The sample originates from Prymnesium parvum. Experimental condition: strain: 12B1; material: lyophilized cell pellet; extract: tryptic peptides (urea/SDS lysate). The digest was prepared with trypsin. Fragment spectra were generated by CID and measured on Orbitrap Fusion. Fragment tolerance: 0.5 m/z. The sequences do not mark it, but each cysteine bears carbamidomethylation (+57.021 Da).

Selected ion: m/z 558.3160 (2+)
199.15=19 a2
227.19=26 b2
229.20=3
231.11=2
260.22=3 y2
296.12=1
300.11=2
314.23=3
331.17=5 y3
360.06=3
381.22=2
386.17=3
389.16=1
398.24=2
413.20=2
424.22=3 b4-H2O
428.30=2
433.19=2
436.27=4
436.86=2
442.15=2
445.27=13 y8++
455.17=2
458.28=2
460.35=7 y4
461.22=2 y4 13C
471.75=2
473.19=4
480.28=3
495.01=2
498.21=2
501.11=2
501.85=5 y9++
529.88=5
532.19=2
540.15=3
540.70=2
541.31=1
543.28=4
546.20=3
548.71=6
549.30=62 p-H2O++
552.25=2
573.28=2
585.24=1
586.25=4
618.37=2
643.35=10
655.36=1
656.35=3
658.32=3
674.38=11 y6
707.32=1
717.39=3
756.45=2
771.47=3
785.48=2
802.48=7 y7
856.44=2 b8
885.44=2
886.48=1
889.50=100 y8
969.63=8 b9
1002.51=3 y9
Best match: LLSQDVEALK [secure, 99%]
Chemical formula: C49H86N12O17; Calculated mass: 1114.6234 Da; Precursor mass error: -5.3 ppm; Backbone bonds with an ion: 8 of 9; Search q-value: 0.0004; Organism: Prymnesium parvum; Observed mass: 1114.617 Da; Residues whose order the peaks leave open: D5-V6